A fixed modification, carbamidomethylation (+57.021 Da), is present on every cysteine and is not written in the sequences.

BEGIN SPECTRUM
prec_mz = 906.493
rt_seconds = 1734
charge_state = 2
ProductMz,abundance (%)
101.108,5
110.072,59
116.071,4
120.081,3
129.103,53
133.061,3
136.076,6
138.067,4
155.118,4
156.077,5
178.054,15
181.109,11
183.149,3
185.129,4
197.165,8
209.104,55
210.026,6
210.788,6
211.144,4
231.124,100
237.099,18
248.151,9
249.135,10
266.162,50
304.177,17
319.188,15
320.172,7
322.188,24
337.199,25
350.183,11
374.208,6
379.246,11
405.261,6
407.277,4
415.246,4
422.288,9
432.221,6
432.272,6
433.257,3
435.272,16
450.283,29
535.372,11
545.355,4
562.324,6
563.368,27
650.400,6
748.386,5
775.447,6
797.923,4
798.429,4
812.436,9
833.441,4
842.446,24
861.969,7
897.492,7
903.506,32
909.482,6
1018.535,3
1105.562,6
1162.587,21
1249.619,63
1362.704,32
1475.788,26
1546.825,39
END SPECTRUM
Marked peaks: 562.324 is y5; 775.447 is y7; 903.506 is y8; 1018.535 is y9; 1105.562 is y10; 1162.587 is y11; 1249.619 is y12; 1362.704 is y13; 1475.788 is y14; 1546.825 is y15; 842.446 is y16^2+; 266.162 is b2; 337.199 is b3; 450.283 is b4; 563.368 is b5; 650.400 is b6; 909.482 is b9; 812.436 is b15^2+; 861.969 is b16^2+; 833.441 is y16-18^2+; 248.151 is b2-18; 249.135 is b2-17; 319.188 is b3-18; 320.172 is b3-17; 432.272 is b4-18; 433.257 is b4-17; 545.355 is b5-18; 101.108 is a1; 422.288 is a4; 535.372 is a5; 897.492 is p-18^2+; 181.109 is int(HA-28); 183.149 is int(PL-28); 185.129 is int(AL); 209.104 is int(HA); 211.144 is int(PL); 322.188 is int(HAL); 374.208 is int(PLY); 435.272 is int(HALI); 110.072 is immonium H; 136.076 is immonium Y
Suggested sequence: KHALISGSDQGRPLYVA
Match confidence: 99%
Formula: C80H130N24O24
Monoisotopic mass: 1810.9690 Da
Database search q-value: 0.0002
Measured neutral mass: 1810.971 Da
Residues the ladder does not order: G11-R12, P13-Y15

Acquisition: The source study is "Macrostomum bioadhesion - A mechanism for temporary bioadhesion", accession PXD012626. This one is from Macrostomum lignano. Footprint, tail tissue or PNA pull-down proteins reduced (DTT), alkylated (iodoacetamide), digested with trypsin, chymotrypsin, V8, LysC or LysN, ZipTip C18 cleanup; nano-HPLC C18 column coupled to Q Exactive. The proteins had been digested by Lys-N. These are HCD spectra acquired on Q Exactive.